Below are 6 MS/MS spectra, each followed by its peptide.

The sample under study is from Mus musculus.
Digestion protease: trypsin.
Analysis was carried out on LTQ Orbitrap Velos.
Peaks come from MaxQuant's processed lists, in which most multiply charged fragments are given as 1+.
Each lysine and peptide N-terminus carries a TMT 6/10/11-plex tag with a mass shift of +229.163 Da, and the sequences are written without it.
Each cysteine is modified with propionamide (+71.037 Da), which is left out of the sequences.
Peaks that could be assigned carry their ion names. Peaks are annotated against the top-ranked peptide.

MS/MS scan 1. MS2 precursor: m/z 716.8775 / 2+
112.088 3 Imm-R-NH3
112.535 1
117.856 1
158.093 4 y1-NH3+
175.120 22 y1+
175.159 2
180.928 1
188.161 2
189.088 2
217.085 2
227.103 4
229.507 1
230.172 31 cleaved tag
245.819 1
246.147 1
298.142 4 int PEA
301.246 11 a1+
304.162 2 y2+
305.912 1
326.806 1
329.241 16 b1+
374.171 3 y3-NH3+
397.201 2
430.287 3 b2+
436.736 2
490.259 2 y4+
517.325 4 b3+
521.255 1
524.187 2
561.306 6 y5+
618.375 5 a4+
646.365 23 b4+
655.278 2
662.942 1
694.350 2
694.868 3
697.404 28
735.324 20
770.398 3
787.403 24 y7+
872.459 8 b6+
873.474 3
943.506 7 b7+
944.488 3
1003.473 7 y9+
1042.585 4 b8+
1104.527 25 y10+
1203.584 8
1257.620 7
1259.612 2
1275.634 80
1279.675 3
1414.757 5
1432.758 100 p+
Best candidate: VTSEPEAVSER
Confidence: 99%
Other contenders: none
Mods: only the fixed ones
Chemical formula: C57[13C]4H102N15[15N]O23
Explained intensity: 61%
Taxon: Mus musculus
Precursor neutral mass: 1431.740 Da
Order not fixed by the main ion series: P5-E6

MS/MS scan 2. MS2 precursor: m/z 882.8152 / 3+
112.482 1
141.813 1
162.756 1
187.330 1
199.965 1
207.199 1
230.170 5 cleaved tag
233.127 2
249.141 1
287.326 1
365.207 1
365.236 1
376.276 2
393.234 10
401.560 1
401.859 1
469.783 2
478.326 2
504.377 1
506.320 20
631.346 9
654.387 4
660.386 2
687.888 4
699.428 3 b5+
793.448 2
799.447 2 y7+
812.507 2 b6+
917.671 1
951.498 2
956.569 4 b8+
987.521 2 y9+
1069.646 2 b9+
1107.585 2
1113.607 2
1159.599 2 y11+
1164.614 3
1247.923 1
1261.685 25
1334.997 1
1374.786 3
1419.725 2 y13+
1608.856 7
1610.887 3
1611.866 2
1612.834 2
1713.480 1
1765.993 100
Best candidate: DLLGAISGIASPYTASTPNINSVR
Confidence: 90%
Other contenders: none
Mods: only the fixed ones
Chemical formula: C113[13C]4H193N30[15N]O38
Explained intensity: 10%
Taxon: Mus musculus
Precursor neutral mass: 2645.424 Da
Order not fixed by the main ion series: D1-A5, S7-G8, A10-S11, P12-Y13, T14-A15, S16-T17, P18-R24

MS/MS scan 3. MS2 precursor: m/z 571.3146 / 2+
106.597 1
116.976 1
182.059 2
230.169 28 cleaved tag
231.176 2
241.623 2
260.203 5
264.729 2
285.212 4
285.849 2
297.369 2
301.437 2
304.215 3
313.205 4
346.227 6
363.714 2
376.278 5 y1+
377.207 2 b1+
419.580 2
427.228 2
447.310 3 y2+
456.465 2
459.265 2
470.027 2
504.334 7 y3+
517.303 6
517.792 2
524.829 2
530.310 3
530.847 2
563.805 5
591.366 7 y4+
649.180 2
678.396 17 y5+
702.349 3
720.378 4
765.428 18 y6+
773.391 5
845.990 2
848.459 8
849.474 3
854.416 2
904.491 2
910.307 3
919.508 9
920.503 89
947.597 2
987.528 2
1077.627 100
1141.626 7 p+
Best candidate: M[+15.9949]SSSGAK
Confidence: 90%
Other contenders: none
Mods: oxidation on M1
Chemical formula: C41[13C]8H86N10[15N]2O16S
Explained intensity: 24%
Taxon: Mus musculus
Precursor neutral mass: 1140.615 Da
Order not fixed by the main ion series: none

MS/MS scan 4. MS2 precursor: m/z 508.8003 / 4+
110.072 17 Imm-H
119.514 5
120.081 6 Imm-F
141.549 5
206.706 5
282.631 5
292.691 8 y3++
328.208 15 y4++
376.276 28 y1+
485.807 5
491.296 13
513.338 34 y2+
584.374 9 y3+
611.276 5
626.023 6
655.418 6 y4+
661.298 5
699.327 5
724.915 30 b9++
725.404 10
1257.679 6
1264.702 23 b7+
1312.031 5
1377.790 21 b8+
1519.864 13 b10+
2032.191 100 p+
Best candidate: KSNFEEALAAHK
Confidence: 90%
Other contenders: none
Mods: only the fixed ones
Chemical formula: C83[13C]12H153N20[15N]3O25
Explained intensity: 80%
Taxon: Mus musculus
Precursor neutral mass: 2031.172 Da
Order not fixed by the main ion series: K1-A7

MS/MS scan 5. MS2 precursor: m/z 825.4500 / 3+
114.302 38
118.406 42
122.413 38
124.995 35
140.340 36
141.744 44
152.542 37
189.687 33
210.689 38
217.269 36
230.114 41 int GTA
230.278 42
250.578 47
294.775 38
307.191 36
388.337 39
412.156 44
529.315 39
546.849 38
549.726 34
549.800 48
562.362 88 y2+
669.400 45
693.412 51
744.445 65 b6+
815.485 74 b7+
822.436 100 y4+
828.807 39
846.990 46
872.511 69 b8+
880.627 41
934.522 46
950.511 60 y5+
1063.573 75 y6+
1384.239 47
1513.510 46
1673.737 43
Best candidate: TLGTAAAGPELAELQEMWK
Confidence: 90%
Other contenders: none
Mods: only the fixed ones
Chemical formula: C105[13C]8H182N24[15N]2O33S
Explained intensity: 33%
Taxon: Mus musculus
Precursor neutral mass: 2473.328 Da
Order not fixed by the main ion series: T1-A6, P9-E13, E16-M17, W18-K19

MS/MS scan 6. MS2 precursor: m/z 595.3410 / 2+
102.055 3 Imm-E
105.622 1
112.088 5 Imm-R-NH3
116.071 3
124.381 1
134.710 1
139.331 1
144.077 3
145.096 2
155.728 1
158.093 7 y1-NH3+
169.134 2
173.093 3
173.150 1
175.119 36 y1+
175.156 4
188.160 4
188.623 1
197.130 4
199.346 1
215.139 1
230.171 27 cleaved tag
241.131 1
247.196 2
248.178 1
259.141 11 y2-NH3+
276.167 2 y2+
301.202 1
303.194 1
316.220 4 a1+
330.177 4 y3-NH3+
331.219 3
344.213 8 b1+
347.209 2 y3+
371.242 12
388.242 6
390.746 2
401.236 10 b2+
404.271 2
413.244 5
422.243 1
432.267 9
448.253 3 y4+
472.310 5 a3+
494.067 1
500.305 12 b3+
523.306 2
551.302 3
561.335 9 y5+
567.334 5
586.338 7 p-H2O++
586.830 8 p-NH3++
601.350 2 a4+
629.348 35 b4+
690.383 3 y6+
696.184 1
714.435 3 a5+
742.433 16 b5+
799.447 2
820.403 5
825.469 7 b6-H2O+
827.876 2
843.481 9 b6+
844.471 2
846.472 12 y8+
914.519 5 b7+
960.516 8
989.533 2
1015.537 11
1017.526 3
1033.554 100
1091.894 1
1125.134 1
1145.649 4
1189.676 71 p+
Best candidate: NGVELTATR
Confidence: 99%
Other contenders: none
Mods: only the fixed ones
Chemical formula: C47[13C]4H89N14[15N]O17
Explained intensity: 58%
Taxon: Mus musculus
Precursor neutral mass: 1188.667 Da
Order not fixed by the main ion series: none